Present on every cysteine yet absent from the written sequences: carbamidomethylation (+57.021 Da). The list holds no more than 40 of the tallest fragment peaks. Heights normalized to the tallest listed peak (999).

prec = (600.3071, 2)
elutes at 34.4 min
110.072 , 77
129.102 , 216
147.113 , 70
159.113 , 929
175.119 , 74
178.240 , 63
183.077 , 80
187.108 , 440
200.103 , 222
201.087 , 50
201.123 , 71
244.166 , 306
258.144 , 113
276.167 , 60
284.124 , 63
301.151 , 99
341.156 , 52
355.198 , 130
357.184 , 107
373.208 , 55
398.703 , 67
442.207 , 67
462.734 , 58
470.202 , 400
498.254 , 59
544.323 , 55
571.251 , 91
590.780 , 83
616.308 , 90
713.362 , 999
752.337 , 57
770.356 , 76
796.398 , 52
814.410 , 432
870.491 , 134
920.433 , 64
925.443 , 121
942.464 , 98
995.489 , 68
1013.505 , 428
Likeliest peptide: SVAQTPGWEPK, 99%
PTMs: none
Precursor error: +1.2 ppm
Intensity explained: 83%
Bond coverage: 8 of 10
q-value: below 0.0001
Protein: Methyl-viologen-reducing hydrogenase, delta subunit (Maut_01014, A0A1D7X968)
Labelled peaks: [(147.113, "y1"), (244.166, "y2"), (373.208, "y3"), (616.308, "y5"), (713.362, "y6"), (357.184, "y6 2+"), (814.410, "y7"), (942.464, "y8"), (1013.505, "y9"), (187.108, "b2"), (258.144, "b3"), (129.102, "y1-H2O"), (355.198, "y3-H2O"), (796.398, "y7-H2O"), (398.703, "y7-H2O 2+"), (925.443, "y8-NH3"), (462.734, "y8-H2O 2+"), (995.489, "y9-H2O"), (498.254, "y9-H2O 2+"), (159.113, "a2"), (200.103, "AQ internal"), (301.151, "AQT internal"), (442.207, "TPGW internal"), (470.202, "PGWE internal")]

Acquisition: The sample was taken from Moorella thermoacetica ATCC 39073. The peptides come from proteins digested with trypsin. Acquisition details: instrument Orbitrap Fusion Lumos, fragmentation HCD.